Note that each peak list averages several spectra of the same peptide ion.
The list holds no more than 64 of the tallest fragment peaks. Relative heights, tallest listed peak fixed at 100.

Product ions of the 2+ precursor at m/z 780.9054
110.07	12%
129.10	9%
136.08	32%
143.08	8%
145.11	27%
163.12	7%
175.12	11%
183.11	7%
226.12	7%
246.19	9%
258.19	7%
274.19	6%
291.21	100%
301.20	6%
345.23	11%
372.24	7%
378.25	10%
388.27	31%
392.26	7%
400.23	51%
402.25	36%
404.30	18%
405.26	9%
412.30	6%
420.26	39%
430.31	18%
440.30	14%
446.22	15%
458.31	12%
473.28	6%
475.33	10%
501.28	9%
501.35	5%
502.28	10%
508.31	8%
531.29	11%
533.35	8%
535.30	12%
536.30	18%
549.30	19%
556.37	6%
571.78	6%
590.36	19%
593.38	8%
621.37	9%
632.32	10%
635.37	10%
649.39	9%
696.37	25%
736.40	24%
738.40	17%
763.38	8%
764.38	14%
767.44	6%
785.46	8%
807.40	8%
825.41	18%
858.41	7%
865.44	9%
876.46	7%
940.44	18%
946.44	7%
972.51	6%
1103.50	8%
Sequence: [iTRAQ4plex]-LSLYDEFEEK[iTRAQ4plex]
Reliability: 0.99
Intensity explained: 50%; Cleavages seen: 9 of 9; Residues the ladder does not order: none
Assignments: 136.08 imm Y | 145.11 tag ion | 258.19 b1 | 274.19 y1-NH3 | 291.21 y1 | 345.23 b2 | 402.25 y2-H2O | 420.26 y2 | 430.31 a3 | 440.30 b3-H2O | 458.31 b3 | 531.29 y3-H2O | 549.30 y3 | 593.38 a4 | 621.37 b4 | 696.37 y4 | 736.40 b5 | 807.40 y5-H2O | 825.41 y5 | 865.44 b6 | 940.44 y6 | 1103.50 y7

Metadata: Species: Plasmodium falciparum. Fragmentation = HCD.